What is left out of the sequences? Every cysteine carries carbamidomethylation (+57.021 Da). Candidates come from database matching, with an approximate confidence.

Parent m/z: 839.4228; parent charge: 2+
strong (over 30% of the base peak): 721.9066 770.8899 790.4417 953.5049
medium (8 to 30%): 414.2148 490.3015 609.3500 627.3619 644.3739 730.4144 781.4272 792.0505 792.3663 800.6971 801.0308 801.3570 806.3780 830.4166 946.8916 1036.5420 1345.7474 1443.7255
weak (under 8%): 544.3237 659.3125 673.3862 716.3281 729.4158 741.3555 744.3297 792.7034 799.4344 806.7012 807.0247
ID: HPPVLT(ph)PPDQEVIR, 90%
Monoisotopic mass: 1676.8287 Da; Precursor mass error: +1.4 ppm; Matched intensity: 53%; Protein match: Isoform Beta-II of Protein kinase C beta type (PRKCB, P05771-2); Position in protein: 636-649; Taxon: Homo sapiens; Precursor neutral mass: 1676.831 Da
What each peak is: 544.3237 = b5+, 627.3619 = b6-H3PO4+, 644.3739 = y5+, 721.9066 = y13-H3PO4++, 770.8899 = y13++, 830.4166 = p-H2O++, 953.5049 = y8+, 1036.5420 = y9-H3PO4+, 1345.7474 = y12-H3PO4+, 1443.7255 = y12+

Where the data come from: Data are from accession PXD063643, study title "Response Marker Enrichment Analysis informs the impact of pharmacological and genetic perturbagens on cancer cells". The analysed material came from Homo sapiens. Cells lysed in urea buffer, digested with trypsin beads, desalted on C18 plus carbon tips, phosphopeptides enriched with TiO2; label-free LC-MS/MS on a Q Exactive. The sample was digested using trypsin. Acquisition instrument: Q Exactive.